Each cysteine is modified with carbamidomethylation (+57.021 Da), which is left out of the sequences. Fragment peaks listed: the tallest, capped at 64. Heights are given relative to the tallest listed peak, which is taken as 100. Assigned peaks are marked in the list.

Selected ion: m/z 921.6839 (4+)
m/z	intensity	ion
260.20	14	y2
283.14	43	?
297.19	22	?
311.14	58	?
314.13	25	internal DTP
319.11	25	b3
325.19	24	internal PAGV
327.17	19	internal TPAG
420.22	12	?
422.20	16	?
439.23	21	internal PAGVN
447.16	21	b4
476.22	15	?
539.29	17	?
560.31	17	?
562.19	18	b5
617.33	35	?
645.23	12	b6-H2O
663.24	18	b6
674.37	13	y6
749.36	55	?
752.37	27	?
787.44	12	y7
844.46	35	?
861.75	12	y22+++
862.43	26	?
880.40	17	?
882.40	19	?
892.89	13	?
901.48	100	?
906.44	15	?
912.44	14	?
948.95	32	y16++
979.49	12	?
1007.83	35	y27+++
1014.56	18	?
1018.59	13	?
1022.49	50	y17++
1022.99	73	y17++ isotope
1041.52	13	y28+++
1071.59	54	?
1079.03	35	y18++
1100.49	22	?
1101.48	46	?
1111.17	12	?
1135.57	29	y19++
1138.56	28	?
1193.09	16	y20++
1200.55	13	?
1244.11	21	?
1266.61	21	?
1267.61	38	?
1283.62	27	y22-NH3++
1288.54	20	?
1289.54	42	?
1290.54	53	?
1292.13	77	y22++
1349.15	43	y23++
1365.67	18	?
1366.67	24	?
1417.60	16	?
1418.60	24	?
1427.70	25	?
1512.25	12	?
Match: SCAQDTPAGVNPTDLIFSNEEQHRDNIGVEELK 0.90
Chemical formula: C154H243N45O58S
Explained intensity: 38%
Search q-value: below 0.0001
Neutral mass: 3682.706 Da
Probable second peptide in the scan: YFIQGMGYMPSASMTR (2+, m/z 920.42): b2 311.14, y7 749.36, y8 880.40, y10 1100.49, y12 1288.54

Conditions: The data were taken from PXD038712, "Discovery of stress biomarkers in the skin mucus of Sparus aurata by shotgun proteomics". Species sampled: Sparus aurata. Recorded for this sample: material: skin mucus; treatment: hypoxia. The digesting enzyme was trypsin. The measurements were made on Q Exactive.